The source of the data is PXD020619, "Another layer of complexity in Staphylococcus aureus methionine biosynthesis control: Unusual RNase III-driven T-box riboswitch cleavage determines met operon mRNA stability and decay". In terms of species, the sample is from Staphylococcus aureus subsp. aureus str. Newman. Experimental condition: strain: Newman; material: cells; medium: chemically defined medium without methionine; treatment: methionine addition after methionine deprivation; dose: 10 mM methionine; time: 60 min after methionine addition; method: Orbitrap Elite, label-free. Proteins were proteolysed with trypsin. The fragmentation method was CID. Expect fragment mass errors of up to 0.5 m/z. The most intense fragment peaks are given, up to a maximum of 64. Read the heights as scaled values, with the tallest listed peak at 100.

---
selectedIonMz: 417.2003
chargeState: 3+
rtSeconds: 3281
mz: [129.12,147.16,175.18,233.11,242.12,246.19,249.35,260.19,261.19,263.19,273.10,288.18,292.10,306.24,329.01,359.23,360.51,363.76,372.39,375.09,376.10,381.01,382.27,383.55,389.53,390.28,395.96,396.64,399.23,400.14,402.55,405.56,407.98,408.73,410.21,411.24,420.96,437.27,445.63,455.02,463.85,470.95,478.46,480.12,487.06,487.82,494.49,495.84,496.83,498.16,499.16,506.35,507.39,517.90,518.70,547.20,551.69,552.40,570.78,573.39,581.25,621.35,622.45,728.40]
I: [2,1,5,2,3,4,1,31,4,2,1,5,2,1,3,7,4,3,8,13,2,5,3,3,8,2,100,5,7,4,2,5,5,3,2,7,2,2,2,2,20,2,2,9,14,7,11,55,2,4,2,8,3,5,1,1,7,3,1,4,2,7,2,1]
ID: M(ox)DFNTHLDLK
Chance of being right: 99%
Molecular formula: C54H84N14O18S; Calculated mass: 1248.5809 Da; From protein: Uncharacterized protein (NWMN_0632, A0A0H3K7D8); Protein's organism: Staphylococcus aureus
Peak annotations:
* 260.19 = y2
* 363.76 = y6++
* 372.39 = b6-H2O++
* 375.09 = y3
* 376.10 = y3 M+1
* 487.06 = b8-NH3++ or b8-H2O++
* 494.49 = y8++
* 495.84 = b8++
* 551.69 = y9++